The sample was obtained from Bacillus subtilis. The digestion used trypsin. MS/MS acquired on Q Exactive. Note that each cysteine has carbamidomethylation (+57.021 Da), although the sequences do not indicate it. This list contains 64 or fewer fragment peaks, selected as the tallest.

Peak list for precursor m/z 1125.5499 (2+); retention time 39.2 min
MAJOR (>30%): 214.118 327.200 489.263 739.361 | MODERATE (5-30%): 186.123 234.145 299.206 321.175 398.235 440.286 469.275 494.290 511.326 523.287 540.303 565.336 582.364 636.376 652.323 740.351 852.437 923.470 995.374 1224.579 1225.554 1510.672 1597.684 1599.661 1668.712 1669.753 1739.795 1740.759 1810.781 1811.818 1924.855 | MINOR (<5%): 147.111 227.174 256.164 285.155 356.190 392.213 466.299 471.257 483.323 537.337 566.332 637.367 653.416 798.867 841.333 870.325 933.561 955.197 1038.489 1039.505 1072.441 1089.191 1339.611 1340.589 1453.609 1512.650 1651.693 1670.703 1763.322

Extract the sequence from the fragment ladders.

The precursor's neutral mass is 2249.085 Da, given m/z 1125.5499 and charge 2+.

The y series goes from the C-terminus, and its starting value is water plus a proton (19.018):
y1 147.111: +128.093 = K
y2 234.145: +87.034 = S
y3 321.175: +87.030 = S
y4 392.213: +71.038 = A
y5 489.263: +97.050 = P
y6 652.323: +163.060 = Y
y7 739.361: +87.038 = S
y8 852.437: +113.076 = L/I
y9 923.470: +71.033 = A
y(n) 1224.579: +301.109 = a gap (could be D + W, in either order)
y(n) 1339.611: +115.032 = D
y(n) 1510.672: +171.061 = a gap (could be G + N, in either order)
y(n) 1739.795: +229.123 = a gap (could be K + T, or Q + T, in either order)
Going from the last y ion to the whole peptide (MH+): 510.30 = residues left unassigned

We read the b series from the N-terminus, starting from a proton (1.007):
b2 214.118: +213.111 = a gap (could be G + R, or N + V, in either order)
b3 327.200: +113.082 = L/I
b4 440.286: +113.086 = L/I
b5 511.326: +71.040 = A
b6 582.364: +71.038 = A

The complement of y 1510.672 lies 158.06 from b 582.364: a gap (could be A + S, or G + T, in either order)

Combined: [213.111]LLAA[158.06][171.061]D[301.109]ALSYPASSK. These steps give only the mass of each gap. L = Leu or Ile.

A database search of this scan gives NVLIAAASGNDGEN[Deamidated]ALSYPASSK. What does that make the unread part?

The gap of 213.111 is NV, calculated 213.111.
The gap of 158.06 is AS, calculated 158.069.
The gap of 171.061 is GN, calculated 171.064.
The gap of 301.109 is GEN[Deamidated], calculated 301.091.
Calculated mass 2249.081 Da; observed 2249.085 Da.

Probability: 98%
Peaks accounted for: 147.111 -> y1 | 186.123 -> a2 | 214.118 -> b2 | 227.174 -> int. LI | 234.145 -> y2 | 256.164 -> int. IAA | 299.206 -> a3 | 321.175 -> y3 | 327.200 -> b3 | 392.213 -> y4 | 440.286 -> b4 | 471.257 -> y5-H2O | 489.263 -> y5 | 494.290 -> b5-NH3 | 511.326 -> b5 | 565.336 -> b6-NH3 | 582.364 -> b6 | 636.376 -> b7-NH3 | 652.323 -> y6 | 739.361 -> y7 | 852.437 -> y8 | 923.470 -> y9 | 1224.579 -> y12 | 1339.611 -> y13 | 1510.672 -> y15 | 1597.684 -> y16 | 1651.693 -> y17-NH3 | 1668.712 -> y17 | 1739.795 -> y18 | 1810.781 -> y19